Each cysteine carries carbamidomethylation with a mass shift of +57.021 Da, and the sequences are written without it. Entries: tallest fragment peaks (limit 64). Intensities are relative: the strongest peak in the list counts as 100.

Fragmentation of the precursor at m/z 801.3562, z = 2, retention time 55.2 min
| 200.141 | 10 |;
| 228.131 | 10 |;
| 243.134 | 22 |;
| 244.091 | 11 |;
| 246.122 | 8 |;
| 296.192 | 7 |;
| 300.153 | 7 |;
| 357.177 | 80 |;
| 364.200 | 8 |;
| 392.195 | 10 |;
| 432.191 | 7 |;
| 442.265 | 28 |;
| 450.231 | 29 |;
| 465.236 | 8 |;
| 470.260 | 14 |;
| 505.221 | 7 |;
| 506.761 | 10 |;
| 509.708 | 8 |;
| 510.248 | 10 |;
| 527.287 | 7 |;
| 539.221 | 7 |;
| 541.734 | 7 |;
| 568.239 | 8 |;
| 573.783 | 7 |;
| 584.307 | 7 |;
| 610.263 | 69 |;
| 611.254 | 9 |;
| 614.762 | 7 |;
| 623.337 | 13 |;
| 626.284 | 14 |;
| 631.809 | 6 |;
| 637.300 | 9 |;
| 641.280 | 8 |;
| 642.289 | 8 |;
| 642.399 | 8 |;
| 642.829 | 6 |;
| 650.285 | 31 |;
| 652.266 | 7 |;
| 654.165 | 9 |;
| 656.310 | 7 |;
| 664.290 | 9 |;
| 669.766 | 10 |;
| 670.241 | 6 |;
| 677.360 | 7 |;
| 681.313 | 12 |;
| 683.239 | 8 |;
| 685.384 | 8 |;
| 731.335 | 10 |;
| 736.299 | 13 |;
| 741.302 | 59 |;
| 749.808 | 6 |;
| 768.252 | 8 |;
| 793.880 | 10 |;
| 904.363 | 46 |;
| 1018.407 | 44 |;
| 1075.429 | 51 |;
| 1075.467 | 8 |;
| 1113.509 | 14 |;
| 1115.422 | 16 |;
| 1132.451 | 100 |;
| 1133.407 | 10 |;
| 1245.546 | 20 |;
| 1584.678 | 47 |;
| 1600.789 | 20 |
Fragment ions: y(4) 450.23 | y(5) 610.26 | y(6) 741.30 | y(7) 904.36 | y(8) 1018.41 | y(8)(2+) 509.71 | y(9) 1075.43 | y(10) 1132.45 | y(11) 1245.55 | b(2) 243.13 | b(3) 357.18 | b(4) 470.26 | b(5) 527.29 | b(6) 584.31 | y(10)-NH3 1115.42 | y(11)-NH3(2+) 614.76 | y(13)-NH3(2+) 736.30 | b(7)-NH3 681.31 | a(4) 442.27 | int EN 244.09
Sequences that fit:
  LENLGGNYMCSTSR | 0.99
Elemental formula: C64H104N20O24S2
Monoisotopic mass: 1600.6974 Da
Error: +0.3 ppm
Bonds covered: 9 of 13
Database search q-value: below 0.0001
Protein match: Probable mitochondrial-processing peptidase subunit alpha (mas2, O94745)
Position in protein: 119-132

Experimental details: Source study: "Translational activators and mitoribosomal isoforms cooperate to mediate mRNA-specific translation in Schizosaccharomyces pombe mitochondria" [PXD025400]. Sample source (organism): Schizosaccharomyces pombe 927. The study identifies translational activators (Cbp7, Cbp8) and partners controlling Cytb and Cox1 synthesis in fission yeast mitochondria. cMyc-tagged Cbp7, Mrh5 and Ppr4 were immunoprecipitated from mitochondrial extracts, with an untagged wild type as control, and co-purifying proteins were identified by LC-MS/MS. Anti-cMyc immunoprecipitation from mitochondria (Mg2+), short SDS-PAGE migration, Coomassie staining, in-gel trypsin digestion; nanoElute C18 Aurora column 100 min gradient, timsTOF Pro PASEF DDA, m/z 100-1700. The sample: material: mitochondria; extract: anti-cMyc immunoprecipitate. The enzyme used for digestion was trypsin. Instrument = timsTOF Pro.